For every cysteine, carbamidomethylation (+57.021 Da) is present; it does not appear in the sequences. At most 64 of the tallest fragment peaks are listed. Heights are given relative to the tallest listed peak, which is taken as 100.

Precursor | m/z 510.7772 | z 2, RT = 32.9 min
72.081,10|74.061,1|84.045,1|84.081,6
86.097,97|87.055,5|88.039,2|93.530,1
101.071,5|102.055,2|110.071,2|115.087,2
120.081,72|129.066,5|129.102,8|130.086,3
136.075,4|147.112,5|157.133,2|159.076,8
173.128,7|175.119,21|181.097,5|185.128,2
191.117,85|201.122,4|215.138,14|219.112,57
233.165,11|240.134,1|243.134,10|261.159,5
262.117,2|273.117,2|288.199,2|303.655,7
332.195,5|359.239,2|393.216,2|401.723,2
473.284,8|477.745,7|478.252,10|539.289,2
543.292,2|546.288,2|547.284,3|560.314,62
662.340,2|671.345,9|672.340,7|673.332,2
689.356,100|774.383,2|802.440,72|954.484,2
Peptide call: AFIESNALR
Estimated probability: 99%
Modifications: none
Molecular formula: C45H73N13O14
Calculated monoisotopic mass: 1019.5400 Da
Error: -0.1 ppm
Matched intensity: 84%
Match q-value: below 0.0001
Order not fixed by the main ion series: A1-F2
Annotated peaks: imm E-H2O = 84.045; imm L/I = 86.097; imm N = 87.055; imm E = 102.055; imm F = 120.081; int AL-CO = 157.133; y1 = 175.119; int AL = 185.128; a2 = 191.117; int IE-CO = 215.138; b2 = 219.112; int FI-CO = 233.165; int IE = 243.134; int FI = 261.159; int SNA = 273.117; y2 = 288.199; b3 = 332.195; y3 = 359.239; y7^2 = 401.723; y4 = 473.284; y5-NH3 = 543.292; y5 = 560.314; y6-H2O = 671.345; y6 = 689.356; y7 = 802.440

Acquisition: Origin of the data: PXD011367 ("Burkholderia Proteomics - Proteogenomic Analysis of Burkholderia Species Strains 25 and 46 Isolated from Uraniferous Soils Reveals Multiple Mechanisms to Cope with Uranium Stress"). The sample was prepared from Burkholderia sp. H5.7(2011). The sample: strain: SRS-46; genome: SAMN08567954; material: cells; treatment: untreated (no uranium); dose: 0 µM uranium; time: 1 day; medium: 4 M medium with 0.04% yeast extract. Proteins were subjected to digestion with trypsin. Data were collected on Q Exactive.